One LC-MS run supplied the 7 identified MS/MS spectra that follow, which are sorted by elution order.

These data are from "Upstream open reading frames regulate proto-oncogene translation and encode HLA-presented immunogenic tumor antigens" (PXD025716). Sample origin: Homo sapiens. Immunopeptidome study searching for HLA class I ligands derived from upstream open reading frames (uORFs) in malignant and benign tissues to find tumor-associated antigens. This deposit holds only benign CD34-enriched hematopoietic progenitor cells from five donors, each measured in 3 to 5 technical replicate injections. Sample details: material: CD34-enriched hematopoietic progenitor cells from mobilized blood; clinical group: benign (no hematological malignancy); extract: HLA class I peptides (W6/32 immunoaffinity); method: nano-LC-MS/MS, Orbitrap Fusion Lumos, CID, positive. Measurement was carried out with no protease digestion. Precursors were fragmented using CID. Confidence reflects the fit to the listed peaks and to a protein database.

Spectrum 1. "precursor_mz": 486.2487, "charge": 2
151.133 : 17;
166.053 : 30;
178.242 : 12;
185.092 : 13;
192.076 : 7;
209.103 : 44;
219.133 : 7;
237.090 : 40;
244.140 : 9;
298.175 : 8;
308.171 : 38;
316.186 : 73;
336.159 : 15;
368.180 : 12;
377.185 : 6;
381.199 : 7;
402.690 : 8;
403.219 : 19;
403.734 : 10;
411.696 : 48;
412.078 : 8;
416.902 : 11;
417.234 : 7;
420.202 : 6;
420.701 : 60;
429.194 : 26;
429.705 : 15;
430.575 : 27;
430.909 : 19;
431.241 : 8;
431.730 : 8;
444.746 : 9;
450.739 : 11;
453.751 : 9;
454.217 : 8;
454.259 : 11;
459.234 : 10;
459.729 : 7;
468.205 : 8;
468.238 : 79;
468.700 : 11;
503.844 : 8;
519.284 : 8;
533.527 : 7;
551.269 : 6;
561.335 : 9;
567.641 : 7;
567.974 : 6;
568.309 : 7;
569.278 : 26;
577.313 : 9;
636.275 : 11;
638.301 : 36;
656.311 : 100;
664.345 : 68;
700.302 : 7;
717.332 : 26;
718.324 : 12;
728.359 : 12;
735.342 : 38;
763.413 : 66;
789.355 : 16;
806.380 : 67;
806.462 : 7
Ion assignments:
- 656.311: b6
- 316.186: y3
- 420.701: b8^2
- 411.696: b8-18^2
- 638.301: b6-18
- 569.278: b5
- 403.219: y4
- 185.092: internal SP
- 728.359: y7
- 368.180: b7-18^2
- 244.140: b2
- 298.175: y3-18
- 219.133: y2
- 381.199: b3
- 551.269: b5-18
- 377.185: b7^2
Sequence: SRHSTSPSL [near certain, 99%]
Modifications: none | Theoretical neutral mass: 970.4832 Da | Precursor mass error: -0.4 ppm | Neutral mass: 970.483 Da
Probably co-isolated: AHVSGRVVM(+15.99), 2+, precursor 486.26. Ions: y1 166.053, b2 209.103, b3 308.171, y5 577.313, y6 664.345, y7 763.413, b8 806.462

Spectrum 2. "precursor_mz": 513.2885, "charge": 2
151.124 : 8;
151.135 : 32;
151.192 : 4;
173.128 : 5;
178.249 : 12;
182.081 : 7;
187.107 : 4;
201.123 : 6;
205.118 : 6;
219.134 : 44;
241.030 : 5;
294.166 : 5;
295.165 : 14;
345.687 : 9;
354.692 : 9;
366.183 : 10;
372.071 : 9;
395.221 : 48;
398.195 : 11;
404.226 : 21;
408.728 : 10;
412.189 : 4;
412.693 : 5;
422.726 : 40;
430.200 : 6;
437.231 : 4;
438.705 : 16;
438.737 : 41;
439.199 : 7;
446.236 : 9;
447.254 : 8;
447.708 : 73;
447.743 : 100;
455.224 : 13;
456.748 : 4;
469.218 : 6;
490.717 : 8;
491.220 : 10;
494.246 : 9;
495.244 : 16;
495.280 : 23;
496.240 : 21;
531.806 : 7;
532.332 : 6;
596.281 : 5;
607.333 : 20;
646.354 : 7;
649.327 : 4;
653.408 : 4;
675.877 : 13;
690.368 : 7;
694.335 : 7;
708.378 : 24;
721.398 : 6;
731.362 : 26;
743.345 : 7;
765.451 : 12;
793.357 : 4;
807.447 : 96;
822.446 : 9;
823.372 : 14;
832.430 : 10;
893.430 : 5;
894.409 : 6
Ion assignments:
- 447.743: b8^2
- 807.447: b7
- 395.221: b7-18^2
- 219.134: y2
- 438.737: b8-18^2
- 708.378: b6
- 404.226: b7^2
- 607.333: b5
- 295.165: b5-18^2
- 494.246: b4
- 345.687: b6-18^2
- 354.692: b6^2
- 690.368: b6-18
- 532.332: y5
- 201.123: y2-18
- 294.166: b2
- 187.107: internal VS
Sequence: RHAELTVSL [near certain, 98%]
Modifications: none | Theoretical neutral mass: 1024.5665 Da | Precursor mass error: -4.0 ppm | Neutral mass: 1024.562 Da

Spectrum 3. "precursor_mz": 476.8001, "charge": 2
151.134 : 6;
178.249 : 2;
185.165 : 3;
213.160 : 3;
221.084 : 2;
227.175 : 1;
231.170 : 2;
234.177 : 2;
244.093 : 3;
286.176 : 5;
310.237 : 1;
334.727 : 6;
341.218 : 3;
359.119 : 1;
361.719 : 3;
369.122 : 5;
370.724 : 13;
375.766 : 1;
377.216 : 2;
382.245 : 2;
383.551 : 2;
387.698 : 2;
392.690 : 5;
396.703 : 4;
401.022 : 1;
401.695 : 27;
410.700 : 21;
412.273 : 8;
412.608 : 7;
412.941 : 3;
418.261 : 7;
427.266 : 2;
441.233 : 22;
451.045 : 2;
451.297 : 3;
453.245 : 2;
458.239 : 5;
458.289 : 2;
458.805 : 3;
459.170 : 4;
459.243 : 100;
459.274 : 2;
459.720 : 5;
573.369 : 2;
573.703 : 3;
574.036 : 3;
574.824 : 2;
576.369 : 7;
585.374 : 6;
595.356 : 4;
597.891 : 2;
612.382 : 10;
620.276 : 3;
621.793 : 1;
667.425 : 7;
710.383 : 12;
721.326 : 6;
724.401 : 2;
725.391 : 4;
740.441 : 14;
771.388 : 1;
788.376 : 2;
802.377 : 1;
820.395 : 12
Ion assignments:
- 740.441: y7
- 370.724: y7^2
- 612.382: y6
- 667.425: b6
- 418.261: b8^2
- 286.176: y3
- 595.356: y6-17
- 213.160: b2
- 341.218: b3
- 185.165: a2
- 427.266: y8^2
Sequence: VLQGRLPAV [near certain, 99%]
Modifications: none | Theoretical neutral mass: 951.5866 Da | Precursor mass error: -0.9 ppm | Neutral mass: 951.586 Da

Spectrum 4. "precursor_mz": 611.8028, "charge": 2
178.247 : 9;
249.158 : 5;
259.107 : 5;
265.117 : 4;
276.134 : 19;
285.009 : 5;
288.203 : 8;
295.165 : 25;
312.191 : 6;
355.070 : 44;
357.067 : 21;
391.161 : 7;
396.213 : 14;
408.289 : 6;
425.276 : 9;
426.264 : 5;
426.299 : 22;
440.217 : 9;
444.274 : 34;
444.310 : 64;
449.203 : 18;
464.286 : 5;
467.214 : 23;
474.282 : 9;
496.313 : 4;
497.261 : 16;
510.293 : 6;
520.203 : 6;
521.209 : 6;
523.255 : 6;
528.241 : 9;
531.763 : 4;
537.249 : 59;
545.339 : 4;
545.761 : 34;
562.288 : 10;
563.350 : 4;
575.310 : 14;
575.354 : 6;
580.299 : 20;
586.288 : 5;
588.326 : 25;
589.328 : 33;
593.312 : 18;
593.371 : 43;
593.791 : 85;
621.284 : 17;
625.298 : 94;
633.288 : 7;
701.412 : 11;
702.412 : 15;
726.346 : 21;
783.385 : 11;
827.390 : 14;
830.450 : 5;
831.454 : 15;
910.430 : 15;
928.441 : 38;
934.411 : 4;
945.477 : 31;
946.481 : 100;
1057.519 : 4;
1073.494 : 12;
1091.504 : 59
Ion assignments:
- 625.298: b5
- 1091.504: b9
- 928.441: b8
- 295.165: y2
- 467.214: internal TTTY
- 726.346: b6
- 580.299: y5-18
- 497.261: y4
- 910.430: b8-18
- 827.390: b7
- 396.213: y3
- 1073.494: b9-18
- 783.385: y7
- 440.217: b3
- 249.158: a2
Sequence: YLYGQTTTYL [near certain, 99%]
Modifications: none | Theoretical neutral mass: 1221.5918 Da | Precursor mass error: -0.6 ppm | Neutral mass: 1221.591 Da
Probably co-isolated: FQDEINWRL, 2+, precursor 610.81. Ions: b2 276.134, y2 288.203, b3 391.161, y3 474.282, b4 520.203, y4 588.326, b5 633.288, y5 701.412, y6 830.450, y7 945.477

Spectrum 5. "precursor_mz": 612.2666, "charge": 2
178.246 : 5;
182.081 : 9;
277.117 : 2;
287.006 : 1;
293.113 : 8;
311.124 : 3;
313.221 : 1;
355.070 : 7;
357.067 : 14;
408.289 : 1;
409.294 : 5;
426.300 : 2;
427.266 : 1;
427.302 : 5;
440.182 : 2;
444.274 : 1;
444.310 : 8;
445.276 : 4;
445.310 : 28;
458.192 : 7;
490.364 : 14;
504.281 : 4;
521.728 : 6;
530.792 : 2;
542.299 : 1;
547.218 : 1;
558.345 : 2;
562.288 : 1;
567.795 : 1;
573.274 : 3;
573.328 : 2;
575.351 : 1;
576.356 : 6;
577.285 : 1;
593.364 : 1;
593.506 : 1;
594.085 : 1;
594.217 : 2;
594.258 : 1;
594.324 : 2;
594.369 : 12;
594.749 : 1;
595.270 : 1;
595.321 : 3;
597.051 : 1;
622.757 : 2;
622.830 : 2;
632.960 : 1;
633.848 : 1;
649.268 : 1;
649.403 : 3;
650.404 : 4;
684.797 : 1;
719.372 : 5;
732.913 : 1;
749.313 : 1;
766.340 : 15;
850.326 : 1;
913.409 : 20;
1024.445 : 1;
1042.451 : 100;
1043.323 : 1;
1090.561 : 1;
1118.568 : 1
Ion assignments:
- 1042.451: b8
- 913.409: b7
- 766.340: b6
- 182.081: y1
- 293.113: y2-18
- 458.192: y3
- 311.124: y2
- 440.182: y3-18
- 277.117: internal FE
- 1024.445: b8-18
- 749.313: b6-17
- 850.326: y6
Sequence: LPYNDYFEY [near certain, 99%]
Modifications: none | Theoretical neutral mass: 1222.5183 Da | Precursor mass error: +0.3 ppm | Neutral mass: 1222.519 Da

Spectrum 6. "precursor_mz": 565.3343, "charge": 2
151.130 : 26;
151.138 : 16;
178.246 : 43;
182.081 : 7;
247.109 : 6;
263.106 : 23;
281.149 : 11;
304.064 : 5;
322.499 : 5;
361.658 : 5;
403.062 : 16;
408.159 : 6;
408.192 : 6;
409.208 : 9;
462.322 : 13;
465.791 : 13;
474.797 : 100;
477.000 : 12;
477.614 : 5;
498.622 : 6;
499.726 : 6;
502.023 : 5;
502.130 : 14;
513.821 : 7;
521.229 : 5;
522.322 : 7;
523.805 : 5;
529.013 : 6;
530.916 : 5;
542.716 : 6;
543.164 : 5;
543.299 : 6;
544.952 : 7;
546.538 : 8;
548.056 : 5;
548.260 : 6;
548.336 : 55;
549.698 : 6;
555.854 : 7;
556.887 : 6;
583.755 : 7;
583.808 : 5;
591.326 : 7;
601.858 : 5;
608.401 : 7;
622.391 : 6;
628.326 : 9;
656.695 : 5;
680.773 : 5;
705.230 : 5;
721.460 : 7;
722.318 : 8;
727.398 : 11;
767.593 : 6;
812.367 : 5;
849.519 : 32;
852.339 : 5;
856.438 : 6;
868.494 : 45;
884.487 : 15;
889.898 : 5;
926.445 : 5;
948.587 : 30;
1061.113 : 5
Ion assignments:
- 849.519: b8
- 948.587: b9
- 281.149: y2
- 409.208: y3
- 182.081: y1
- 721.460: b7
- 622.391: b6
Sequence: QPLALVVQVY [very likely, 85%] or PQLALVVQVY [long shot, 5%]
Modifications: none | Theoretical neutral mass: 1128.6543 Da | Precursor mass error: -0.2 ppm | Neutral mass: 1128.654 Da

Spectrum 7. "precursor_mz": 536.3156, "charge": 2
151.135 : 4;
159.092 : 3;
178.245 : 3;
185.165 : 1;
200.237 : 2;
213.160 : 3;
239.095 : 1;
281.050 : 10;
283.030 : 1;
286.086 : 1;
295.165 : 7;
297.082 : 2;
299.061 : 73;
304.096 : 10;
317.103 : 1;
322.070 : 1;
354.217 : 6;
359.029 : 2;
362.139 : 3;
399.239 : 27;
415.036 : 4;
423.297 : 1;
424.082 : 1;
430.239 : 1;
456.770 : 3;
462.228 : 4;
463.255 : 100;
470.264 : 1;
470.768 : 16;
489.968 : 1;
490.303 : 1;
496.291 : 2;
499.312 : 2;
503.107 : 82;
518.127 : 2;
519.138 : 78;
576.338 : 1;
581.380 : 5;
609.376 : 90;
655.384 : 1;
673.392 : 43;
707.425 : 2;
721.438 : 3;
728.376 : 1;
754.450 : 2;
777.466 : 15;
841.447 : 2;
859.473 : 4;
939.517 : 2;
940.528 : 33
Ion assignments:
- 463.255: y4
- 609.376: b5
- 673.392: y6
- 940.528: b8
- 399.239: b3
- 777.466: b7
- 295.165: y2
- 581.380: a5
- 859.473: y7
- 213.160: b2
- 159.092: imm. W
- 496.291: b4
- 185.165: a2
- 576.338: y5
Sequence: VLWPLPAYL [near certain, 99%]
Modifications: none | Theoretical neutral mass: 1070.6165 Da | Precursor mass error: +0.2 ppm | Neutral mass: 1070.617 Da